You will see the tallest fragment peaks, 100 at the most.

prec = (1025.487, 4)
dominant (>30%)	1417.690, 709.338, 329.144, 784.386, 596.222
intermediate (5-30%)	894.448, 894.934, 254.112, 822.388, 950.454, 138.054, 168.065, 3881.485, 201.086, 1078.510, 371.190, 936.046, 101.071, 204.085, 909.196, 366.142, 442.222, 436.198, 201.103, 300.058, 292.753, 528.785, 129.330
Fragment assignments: 101.071 imm. Q, 201.086 b2, 329.144 b3, 371.190 internal-EQL, 436.198 y3, 442.222 b4, 596.222 y4, 709.338 y11 2+, 784.386 b8, 822.388 y6, 894.448 y15 2+, 950.454 y7, 1078.510 y8, 1417.690 y11
Assignment: AEQLPSSAPQGSQQEQGEEESLPSSVPELQQLLC(+57.02)C(+57.02)TR at M+1
Probability correct: 90%
Share of listed intensity explained: 71%
Cleavages seen: 11 of 36
Species: Homo sapiens

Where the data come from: Sample from Homo sapiens. The sample: fraction: 08. Peptides were produced with trypsin as the protease. Fragmented using HCD.